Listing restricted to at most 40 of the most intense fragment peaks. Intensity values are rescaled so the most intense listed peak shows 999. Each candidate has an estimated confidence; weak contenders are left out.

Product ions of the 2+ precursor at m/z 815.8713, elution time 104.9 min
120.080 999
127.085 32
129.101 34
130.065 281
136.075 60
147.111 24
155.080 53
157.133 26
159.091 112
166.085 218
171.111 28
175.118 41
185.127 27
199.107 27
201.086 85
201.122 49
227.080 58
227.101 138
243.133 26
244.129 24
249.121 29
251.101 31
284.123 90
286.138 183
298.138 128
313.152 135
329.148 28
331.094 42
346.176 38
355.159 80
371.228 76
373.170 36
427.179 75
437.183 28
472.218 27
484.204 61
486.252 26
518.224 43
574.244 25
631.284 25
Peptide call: LGDISYWGPEAEFF
Confidence in the match: 60%
Annotation: 120.08 -> immonium F; 127.09 -> internal GP-CO; 136.08 -> immonium Y; 155.08 -> internal GP; 159.09 -> immonium W; 166.09 -> y1; 171.11 -> b2; 199.11 -> internal PE-CO; 201.09 -> internal EA; 201.12 -> internal IS; 227.10 -> internal PE; 251.10 -> internal SY; 284.12 -> internal GPE; 286.14 -> b3; 298.14 -> internal PEA; 313.15 -> y2; 355.16 -> internal GPEA; 373.17 -> internal GDIS; 427.18 -> internal PEAE; 486.25 -> b5; 574.24 -> internal PEAEF

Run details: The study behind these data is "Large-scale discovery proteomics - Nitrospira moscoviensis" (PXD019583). Organism of origin: Nitrospira moscoviensis. Recorded for this sample: run type: fraction series; strain: M-1; genome: NZ_CP011801.1; material: cells; medium: NOB mineral salts medium with nitrite; setting: membrane bioreactor, steady state; extract: soluble protein fraction, high pH reversed-phase fractionated; fraction: high pH fraction 6. enzyme=trypsin. For these measurements the instrument was Q Exactive.